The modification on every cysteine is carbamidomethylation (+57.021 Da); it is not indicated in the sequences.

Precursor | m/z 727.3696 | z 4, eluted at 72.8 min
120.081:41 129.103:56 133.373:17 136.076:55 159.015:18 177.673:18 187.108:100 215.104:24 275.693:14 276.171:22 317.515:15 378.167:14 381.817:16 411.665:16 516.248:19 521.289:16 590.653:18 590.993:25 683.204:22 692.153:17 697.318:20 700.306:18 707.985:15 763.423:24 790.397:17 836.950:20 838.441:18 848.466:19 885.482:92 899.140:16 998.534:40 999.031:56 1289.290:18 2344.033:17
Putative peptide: DVYEFKEPEPFELELHDEKKKRT
Posterior probability: 0.90
Mods: none | Error: -0.2 ppm | Intensity explained: 56% | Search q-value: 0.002 | Species: Trichoplusia ni | Peptide ends: one end was not made by the enzyme | Order not fixed by the main ion series: D1-V2, E4-E7, P8-E9, E12-L15, H16-K21, R22-T23
Peak labels:
ion	m/z
imm F	120.081
imm Y	136.076
a2	187.108
b2	215.104
y2	276.171
b3	378.167
y8++	521.289
y14+++	590.653
y12++	763.423
y13++	836.950
y14++	885.482
y16++	998.534
y16++ M+1	999.031

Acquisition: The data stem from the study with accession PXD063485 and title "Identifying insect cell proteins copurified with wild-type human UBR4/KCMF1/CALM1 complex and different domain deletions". The material is from Trichoplusia ni. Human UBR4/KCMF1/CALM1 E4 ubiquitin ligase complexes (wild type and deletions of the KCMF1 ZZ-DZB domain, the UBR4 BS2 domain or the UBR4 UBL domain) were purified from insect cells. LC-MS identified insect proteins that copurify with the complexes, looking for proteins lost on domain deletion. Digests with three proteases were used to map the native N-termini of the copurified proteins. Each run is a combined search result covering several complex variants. Conditions of this sample: strain: High Five cells; material: purified recombinant human UBR4/KCMF1/CALM1 complex with copurified insect proteins; extract: HisTrap affinity and size-exclusion purification. The proteins underwent Asp-N digestion. Instrument: Orbitrap Exploris 480 (fragmentation by HCD).